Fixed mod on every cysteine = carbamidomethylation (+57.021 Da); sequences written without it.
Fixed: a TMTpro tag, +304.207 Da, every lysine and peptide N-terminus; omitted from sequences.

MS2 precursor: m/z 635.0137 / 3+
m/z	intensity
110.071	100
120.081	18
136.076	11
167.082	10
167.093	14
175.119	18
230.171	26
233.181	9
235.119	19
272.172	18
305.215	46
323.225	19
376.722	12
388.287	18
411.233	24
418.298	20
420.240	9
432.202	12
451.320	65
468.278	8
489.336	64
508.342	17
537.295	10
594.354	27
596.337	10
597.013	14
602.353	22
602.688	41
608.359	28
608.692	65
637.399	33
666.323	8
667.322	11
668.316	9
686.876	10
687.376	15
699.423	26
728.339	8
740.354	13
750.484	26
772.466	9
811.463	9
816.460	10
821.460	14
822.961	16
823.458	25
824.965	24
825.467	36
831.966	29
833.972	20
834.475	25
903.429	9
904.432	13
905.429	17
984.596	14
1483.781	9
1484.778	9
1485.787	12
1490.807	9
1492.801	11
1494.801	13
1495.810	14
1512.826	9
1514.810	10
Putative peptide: SGFRS(ph)PHLWK
Probability correct: 99%
Modifications: phosphorylation on S5
Elemental formula: C73[13C]14H134N19[15N]4O22P
Calculated mass: 1902.0162 Da
Precursor mass error: +1.6 ppm
Matched intensity: 33%
Bond coverage: 6 of 9
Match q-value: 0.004
Protein: Tyrosine-protein kinase ABL1 (ABL1, P00519)
Observed mass: 1902.019 Da
Identified fragments:
| m/z | ion |
|---|---|
| 110.071 | Imm-H |
| 120.081 | Imm-F |
| 305.215 | whole tag |
| 376.722 | b4(2+) |
| 411.233 | b5-H3PO4(2+) |
| 451.320 | y1 |
| 596.337 | b3 |
| 602.353 | prec-H3PO4(3+) |
| 602.688 | prec-H3PO4(3+) iso1 |
| 637.399 | y2 |
| 750.484 | y3 |
| 821.460 | b5-H3PO4 |
| 984.596 | y5 |

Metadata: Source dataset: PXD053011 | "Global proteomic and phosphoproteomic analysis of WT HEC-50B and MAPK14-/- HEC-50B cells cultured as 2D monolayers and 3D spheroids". The material is from Homo sapiens. The digestion used trypsin. Instrument: Orbitrap Exploris 480 (fragmentation by HCD).